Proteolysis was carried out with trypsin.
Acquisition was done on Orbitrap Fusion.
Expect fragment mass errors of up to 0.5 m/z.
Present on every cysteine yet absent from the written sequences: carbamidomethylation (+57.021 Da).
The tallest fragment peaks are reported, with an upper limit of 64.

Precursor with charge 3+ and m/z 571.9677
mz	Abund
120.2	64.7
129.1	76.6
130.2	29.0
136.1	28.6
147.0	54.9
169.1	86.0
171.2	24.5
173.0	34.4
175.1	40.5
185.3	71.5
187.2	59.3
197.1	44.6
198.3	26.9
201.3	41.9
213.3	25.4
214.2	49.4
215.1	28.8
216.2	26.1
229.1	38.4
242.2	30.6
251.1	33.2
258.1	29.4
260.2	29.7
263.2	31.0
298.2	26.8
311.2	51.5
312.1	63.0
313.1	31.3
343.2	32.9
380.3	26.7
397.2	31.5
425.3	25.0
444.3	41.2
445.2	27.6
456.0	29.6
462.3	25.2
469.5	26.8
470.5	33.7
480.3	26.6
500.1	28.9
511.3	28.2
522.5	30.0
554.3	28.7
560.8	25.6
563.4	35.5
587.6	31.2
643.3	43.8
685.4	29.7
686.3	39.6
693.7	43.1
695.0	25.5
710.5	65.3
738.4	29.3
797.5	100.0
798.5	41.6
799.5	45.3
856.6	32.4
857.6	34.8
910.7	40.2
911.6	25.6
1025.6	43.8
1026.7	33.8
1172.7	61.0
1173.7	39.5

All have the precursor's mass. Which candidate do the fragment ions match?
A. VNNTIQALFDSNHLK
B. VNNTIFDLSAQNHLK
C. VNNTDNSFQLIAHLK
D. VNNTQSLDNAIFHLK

The peptide is VNNTIFDLSAQNHLK (B).

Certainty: very strong, 99%
Identified fragments:
120.2	F immonium
214.2	b2
260.2	y2
380.3	y3-NH3
397.2	y3
456.0	y8^2
511.3	y4
643.3	y11^2
710.5	y6
797.5	y7
798.5	y7 iso1
910.7	y8
911.6	y8 iso1
1025.6	y9
1026.7	y9 iso1
1172.7	y10
1173.7	y10 iso1